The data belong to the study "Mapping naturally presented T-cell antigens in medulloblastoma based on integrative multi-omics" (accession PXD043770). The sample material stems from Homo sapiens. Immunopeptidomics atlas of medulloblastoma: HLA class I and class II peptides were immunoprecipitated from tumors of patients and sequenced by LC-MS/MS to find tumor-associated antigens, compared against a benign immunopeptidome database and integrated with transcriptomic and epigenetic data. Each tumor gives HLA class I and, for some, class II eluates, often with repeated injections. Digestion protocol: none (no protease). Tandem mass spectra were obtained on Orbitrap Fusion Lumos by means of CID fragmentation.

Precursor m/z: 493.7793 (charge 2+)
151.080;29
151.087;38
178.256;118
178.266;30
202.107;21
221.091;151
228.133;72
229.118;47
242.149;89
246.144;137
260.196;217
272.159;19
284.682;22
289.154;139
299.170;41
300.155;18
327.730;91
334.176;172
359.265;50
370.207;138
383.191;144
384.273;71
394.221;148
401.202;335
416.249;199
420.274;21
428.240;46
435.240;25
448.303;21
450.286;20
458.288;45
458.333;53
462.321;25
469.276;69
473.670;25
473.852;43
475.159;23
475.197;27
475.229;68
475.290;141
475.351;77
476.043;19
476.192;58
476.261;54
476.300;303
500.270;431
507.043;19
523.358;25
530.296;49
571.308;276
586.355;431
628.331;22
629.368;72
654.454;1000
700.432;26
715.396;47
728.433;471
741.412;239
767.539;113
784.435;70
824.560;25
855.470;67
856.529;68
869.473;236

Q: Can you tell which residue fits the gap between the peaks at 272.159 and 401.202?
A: Here the gap is 129.043, a match for glutamate (E) with its residue mass of 129.043.

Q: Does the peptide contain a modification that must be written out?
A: Modifications to report: none.

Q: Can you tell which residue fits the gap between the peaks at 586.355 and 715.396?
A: A gap of 129.041 fits glutamate (E), residue mass 129.043.

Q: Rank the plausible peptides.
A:
1. SLAEVAGLQV, 0.99

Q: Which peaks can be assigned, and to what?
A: 586.355 is y6, 500.270 is b5, 401.202 is b4, 571.308 is b6, 741.412 is b8, 869.473 is b9, 416.249 is y4, 383.191 is b4-H2O, 370.207 is AGLQ internal, 246.144 is y2, 242.149 is AGL internal, 228.133 is y2-H2O, 715.396 is y7, 229.118 is y2-NH3, 299.170 is GLQ internal, 628.331 is b7, 272.159 is b3, 300.155 is AEV internal
Probable second peptide in the scan: YGLPVVVKL, charge 2, m/z 494.32; its peaks: 221.091 is b2, 260.196 is y2, 334.176 is b3, 359.265 is y3, 458.333 is y4, 530.296 is b5, 629.368 is b6, 654.454 is y6, 728.433 is b7, 767.539 is y7, 824.560 is y8, 856.529 is b8